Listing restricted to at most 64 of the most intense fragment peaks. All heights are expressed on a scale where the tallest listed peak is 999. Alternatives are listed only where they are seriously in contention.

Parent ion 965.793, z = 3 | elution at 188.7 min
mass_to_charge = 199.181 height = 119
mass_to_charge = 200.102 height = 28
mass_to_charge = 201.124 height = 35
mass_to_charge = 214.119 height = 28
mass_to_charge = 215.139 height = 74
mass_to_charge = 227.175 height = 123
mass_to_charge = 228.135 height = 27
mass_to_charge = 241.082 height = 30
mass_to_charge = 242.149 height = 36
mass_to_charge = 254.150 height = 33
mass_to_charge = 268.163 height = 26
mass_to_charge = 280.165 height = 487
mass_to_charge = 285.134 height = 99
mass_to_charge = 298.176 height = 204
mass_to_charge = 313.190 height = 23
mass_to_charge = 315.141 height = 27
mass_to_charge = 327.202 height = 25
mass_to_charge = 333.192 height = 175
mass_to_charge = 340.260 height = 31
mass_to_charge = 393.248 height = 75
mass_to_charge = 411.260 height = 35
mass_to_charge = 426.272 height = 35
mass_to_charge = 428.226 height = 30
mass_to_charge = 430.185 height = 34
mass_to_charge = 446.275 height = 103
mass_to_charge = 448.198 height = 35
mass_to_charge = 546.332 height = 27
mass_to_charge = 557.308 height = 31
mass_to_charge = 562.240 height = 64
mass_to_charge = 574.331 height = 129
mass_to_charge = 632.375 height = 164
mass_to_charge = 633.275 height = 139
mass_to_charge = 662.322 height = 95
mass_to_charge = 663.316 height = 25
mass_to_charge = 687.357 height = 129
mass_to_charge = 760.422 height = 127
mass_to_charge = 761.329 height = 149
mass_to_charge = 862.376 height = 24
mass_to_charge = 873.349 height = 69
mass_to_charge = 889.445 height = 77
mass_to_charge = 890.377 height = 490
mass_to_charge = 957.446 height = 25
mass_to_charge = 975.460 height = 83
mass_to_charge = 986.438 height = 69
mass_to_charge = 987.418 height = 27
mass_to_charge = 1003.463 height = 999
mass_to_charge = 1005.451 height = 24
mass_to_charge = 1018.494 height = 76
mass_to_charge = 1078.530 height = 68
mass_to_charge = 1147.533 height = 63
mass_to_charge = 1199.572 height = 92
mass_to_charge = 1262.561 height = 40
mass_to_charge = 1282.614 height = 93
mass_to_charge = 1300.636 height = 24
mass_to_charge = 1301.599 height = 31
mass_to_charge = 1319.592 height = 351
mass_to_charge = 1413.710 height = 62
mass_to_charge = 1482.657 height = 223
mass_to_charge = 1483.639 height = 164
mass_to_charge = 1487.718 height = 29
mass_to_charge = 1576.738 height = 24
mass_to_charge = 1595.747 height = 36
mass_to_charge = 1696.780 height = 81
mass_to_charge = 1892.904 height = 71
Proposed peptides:
- HFYNAQEIPVTLYGDEEEWQLWK - 99%
Modified residues: none | Formula: C136H187N31O40 | Intensity explained: 78% | Cleavages seen: 19 of 22 | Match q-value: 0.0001 | Organism: Taeniopygia guttata | Order not shown by the fragments: H1-F2, P9-V10, W22-K23
Ions assigned: 200.102 [int AQ] | 201.124 [int VT] | 215.139 [int TL] | 242.149 [int QL] | 280.165 [int PVT-H2O] | 285.134 [b(2)] | 298.176 [int PVT] | 333.192 [y(2)] | 411.260 [int IPVT] | 428.226 [int WQL] | 430.185 [b(3)-H2O] | 446.275 [y(3)] | 448.198 [b(3)] | 557.308 [y(4)-NH3] | 562.240 [b(4)] | 574.331 [y(4)] | 633.275 [b(5)] | 760.422 [y(5)] | 761.329 [b(6)] | 862.376 [a(7)] | 873.349 [b(7)-NH3] | 889.445 [y(6)] | 890.377 [b(7)] | 975.460 [a(8)] | 986.438 [b(8)-NH3] | 1003.463 [b(8)] | 1018.494 [y(7)] | 1147.533 [y(8)] | 1199.572 [b(10)] | 1262.561 [y(9)] | 1282.614 [b(11)-H2O] | 1300.636 [b(11)] | 1301.599 [y(10)-H2O] | 1319.592 [y(10)] | 1413.710 [b(12)] | 1482.657 [y(11)] | 1595.747 [y(12)] | 1696.780 [y(13)] | 1892.904 [y(15)]

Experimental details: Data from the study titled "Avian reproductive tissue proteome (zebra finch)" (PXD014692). This one is from Taeniopygia guttata. Experimental condition: run type: fraction series; extract: RIPA buffer protein extract, SDS-PAGE in-gel tryptic digest. The sample was digested using trypsin. The fragmentation method was HCD, and the measurements were made on Q Exactive.